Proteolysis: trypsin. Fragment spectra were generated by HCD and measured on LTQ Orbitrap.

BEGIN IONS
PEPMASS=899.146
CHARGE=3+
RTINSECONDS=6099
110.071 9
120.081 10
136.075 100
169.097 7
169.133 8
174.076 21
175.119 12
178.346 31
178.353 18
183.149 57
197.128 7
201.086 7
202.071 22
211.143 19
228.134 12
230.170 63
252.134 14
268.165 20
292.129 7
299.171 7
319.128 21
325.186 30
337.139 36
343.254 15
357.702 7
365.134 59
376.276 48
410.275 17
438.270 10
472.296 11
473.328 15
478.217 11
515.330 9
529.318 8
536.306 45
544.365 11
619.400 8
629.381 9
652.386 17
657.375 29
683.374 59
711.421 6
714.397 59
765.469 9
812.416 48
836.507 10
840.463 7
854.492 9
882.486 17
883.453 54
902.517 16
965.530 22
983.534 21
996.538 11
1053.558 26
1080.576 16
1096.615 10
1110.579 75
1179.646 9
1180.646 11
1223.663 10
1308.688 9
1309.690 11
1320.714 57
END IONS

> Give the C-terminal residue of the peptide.
R = arginine.

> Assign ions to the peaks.
mz,ion
175.119,y1 +R
515.330,y4 +QLV
652.386,y5 +H
765.469,y6 +I
836.507,y7 +A
1080.576,y9 +DE
1179.646,y10 +V
1308.688,y11 +E
343.254,b1 +[TMT6plex]-L
472.296,b2 +E
529.318,b3 +G
657.375,b4 +Q
714.397,b5 +G
882.486,b7 +PA
983.534,b8 +T
1096.615,b9 +L
965.530,b8-H2O
629.381,a4
854.492,a7
110.071,Imm-H
136.075,Imm-Y
230.170,whole tag
1180.646,y10 M+1
1309.690,y11 M+1

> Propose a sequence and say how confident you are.
[TMT6plex]-LEGQGPATLYQEVDEAIHQLVR (prob. 99%)

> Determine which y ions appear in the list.
y1, y4, y5, y6, y7, y9, y10 and y11.

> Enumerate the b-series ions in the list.
b1, b2, b3, b4, b5, b7, b8 and b9.